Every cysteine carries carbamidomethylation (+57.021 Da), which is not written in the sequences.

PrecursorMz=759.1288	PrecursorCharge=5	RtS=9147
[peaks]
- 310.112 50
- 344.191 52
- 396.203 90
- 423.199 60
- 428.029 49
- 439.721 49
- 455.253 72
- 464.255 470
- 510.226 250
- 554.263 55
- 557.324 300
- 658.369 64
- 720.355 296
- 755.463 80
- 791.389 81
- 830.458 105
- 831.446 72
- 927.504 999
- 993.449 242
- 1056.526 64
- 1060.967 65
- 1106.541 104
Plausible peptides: {"GHDLSPLASDILTNTS[Phospho]GS[Phospho]MDEGDDYLPATTPALEK": "20%", "GHDLSPLASDILT[Phospho]NTSGS[Phospho]MDEGDDYLPATTPALEK": "10%", "GHDLSPLASDILT[Phospho]NTS[Phospho]GSMDEGDDYLPATTPALEK": "10%", "GHDLSPLASDILTNT[Phospho]SGS[Phospho]MDEGDDYLPATTPALEK": "10%"}
The doubt is over which residue is modified.
Precursor neutral mass: 3790.608 Da
Fragment assignments (top candidate):
ion	m/z
y5+	557.324
y6+	658.369
y8+	830.458
y9+	927.504
y9++	464.255
b3+	310.112
b4+	423.199
b5+	510.226
b7+	720.355
b8+	791.389
b8++	396.203
b9++	439.721
b10+	993.449
b11+	1106.541
y9-H2O++	455.253

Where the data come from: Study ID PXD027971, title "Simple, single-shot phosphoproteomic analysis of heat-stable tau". Species in the dataset: Macaca mulatta and Rattus norvegicus. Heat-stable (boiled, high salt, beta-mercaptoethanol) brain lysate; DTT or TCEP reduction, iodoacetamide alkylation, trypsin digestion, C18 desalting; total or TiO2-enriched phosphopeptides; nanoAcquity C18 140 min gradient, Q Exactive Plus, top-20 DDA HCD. Conditions of this sample: material: dorsolateral prefrontal cortex; time: 7 years of age; age group: young; extract: heat-stable fraction, TiO2 phosphopeptide enrichment. The protease here was trypsin.